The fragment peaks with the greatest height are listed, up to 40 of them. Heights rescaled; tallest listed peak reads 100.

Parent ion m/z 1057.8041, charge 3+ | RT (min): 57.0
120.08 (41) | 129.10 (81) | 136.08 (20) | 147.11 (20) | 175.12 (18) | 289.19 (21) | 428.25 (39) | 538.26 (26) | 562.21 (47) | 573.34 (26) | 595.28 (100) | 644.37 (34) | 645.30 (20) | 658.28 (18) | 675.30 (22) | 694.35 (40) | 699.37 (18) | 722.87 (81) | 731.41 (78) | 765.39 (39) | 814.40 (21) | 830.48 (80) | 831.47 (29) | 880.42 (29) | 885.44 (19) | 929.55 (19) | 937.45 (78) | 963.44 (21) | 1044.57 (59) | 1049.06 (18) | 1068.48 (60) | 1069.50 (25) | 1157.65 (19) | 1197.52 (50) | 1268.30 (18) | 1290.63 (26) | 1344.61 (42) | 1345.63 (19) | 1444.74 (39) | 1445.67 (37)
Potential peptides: {"NMMNAIAFSSVMEQTATFEMGDAVGSFER": 0.90}
Mods: none
Elemental formula: C134H207N35O46S4
Theoretical neutral mass: 3170.3817 Da
Mass error: +2.8 ppm
Backbone bonds with an ion: 13 of 28
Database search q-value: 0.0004
Source protein: Methyl-coenzyme M reductase subunit beta (mcrB, Q6LWZ9)
Protein's organism: Methanococcus maripaludis
Neutral mass: 3170.390 Da
Ion assignments: 120.08 immonium F; 175.12 y1; 538.26 y4; 562.21 b5; 595.28 y5; 658.28 b6-17; 675.30 b6; 694.35 y6; 765.39 y7; 880.42 y8; 937.45 y9; 1068.48 y10; 1197.52 y11; 1344.61 y12; 1445.67 y13

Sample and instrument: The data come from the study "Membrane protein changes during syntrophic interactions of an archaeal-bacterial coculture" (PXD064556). Organisms in this study: Nitratidesulfovibrio vulgaris str. Hildenborough and Methanococcus maripaludis S2. Sample conditions: treatment: monoculture; material: whole cells; medium: CCMA medium, anaerobic, 37 °C; time: stationary phase. Cleavage enzyme: trypsin. How were the spectra acquired? On Orbitrap Exploris 480, using HCD.